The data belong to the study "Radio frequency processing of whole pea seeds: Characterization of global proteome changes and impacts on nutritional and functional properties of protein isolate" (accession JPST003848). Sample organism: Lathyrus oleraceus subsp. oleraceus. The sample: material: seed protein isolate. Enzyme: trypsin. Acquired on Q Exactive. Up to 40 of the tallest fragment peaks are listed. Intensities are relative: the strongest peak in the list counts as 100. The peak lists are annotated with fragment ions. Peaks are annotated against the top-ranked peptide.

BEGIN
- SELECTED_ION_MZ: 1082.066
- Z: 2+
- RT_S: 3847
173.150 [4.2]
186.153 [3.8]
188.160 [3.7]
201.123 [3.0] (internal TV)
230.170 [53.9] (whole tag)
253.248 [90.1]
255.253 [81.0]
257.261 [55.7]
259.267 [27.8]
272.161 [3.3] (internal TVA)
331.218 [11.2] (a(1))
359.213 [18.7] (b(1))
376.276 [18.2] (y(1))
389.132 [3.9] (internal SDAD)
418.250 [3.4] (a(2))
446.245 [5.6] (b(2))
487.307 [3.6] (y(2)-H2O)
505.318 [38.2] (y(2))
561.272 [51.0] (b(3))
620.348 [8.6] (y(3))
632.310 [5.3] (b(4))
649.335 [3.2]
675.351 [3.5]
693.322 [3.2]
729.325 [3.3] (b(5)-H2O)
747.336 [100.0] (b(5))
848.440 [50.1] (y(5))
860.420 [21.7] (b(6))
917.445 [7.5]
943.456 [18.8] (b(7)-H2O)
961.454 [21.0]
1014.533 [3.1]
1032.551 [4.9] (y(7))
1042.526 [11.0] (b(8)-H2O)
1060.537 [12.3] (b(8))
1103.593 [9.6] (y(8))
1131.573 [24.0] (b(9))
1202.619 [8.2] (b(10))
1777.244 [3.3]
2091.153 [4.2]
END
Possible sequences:
* [TMT6plex]-ESDADITVAALPMDEK[TMT6plex] (99%)
Modified residues: a TMT 6/10/11-plex tag on the N-terminus and a TMT 6/10/11-plex tag on K16 | Calculated mass: 2162.1182 Da | Share of listed intensity explained: 61% | Backbone bonds with an ion: 13 of 15 | Protein match: Glucose-1-phosphate adenylyltransferase (agpS2, Q43816) | Residues: 217-232 | Precursor neutral mass: 2162.117 Da | Order not fixed by the main ion series: T7-V8, P12-M13